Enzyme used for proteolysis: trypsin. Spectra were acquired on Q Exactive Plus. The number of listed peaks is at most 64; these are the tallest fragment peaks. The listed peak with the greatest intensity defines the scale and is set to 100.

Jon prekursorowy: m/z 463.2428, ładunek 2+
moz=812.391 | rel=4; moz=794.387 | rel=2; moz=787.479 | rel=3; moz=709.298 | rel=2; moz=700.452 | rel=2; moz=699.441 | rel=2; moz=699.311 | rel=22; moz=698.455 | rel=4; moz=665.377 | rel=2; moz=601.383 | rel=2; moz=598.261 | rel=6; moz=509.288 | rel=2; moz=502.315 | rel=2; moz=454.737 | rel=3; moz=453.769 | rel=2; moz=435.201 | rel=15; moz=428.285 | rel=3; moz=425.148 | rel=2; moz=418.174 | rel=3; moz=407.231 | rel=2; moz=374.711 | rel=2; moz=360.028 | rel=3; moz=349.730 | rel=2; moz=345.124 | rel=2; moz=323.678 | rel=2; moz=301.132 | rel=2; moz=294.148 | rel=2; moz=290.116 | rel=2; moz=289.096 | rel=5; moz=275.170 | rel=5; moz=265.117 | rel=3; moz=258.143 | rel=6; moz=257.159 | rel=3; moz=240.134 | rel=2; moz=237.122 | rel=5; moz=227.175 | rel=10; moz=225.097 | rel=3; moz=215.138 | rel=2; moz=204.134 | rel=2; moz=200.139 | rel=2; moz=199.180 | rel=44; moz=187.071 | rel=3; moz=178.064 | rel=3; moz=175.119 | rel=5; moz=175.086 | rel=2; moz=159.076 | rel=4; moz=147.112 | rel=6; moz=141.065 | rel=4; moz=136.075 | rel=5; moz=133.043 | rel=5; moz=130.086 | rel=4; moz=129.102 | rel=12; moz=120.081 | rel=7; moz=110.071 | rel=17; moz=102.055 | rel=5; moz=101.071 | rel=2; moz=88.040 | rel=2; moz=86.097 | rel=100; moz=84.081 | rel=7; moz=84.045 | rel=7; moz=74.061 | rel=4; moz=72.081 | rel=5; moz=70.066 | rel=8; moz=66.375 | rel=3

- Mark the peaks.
  147.112 [y1 +K]; 275.170 [y2 +Q]; 435.201 [y3 +C[Carbamidomethyl]]; 598.261 [y4 +Y]; 699.311 [y5 +T]; 812.391 [y6 +L]; 227.175 [b2 +LL]; 129.102 [y1-H2O]; 130.086 [y1-NH3]; 257.159 [y2-H2O]; 258.143 [y2-NH3]; 418.174 [y3-NH3]; 794.387 [y6-H2O]; 199.180 [a2]; 215.138 [internal LT]; 237.122 [internal TY-CO]; 265.117 [internal TY]; 289.096 [internal C[Carbamidomethyl]Q]; 425.148 [internal TYC[Carbamidomethyl]]; 74.061 [T immonium]; 84.045 [Q-NH3 immonium]; 84.081 [K-NH3 immonium]; 86.097 [L/I immonium]; 101.071 [Q immonium]; 133.043 [C(cam) immonium]; 136.075 [Y immonium]

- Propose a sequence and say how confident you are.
  LLTYC[Carbamidomethyl]QK
Estimated probability: 99%

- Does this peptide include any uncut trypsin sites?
  No missed sites.

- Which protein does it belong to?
  Anaphase-promoting complex subunit 5 (Anapc5, Q8BTZ4), residues 552 to 558.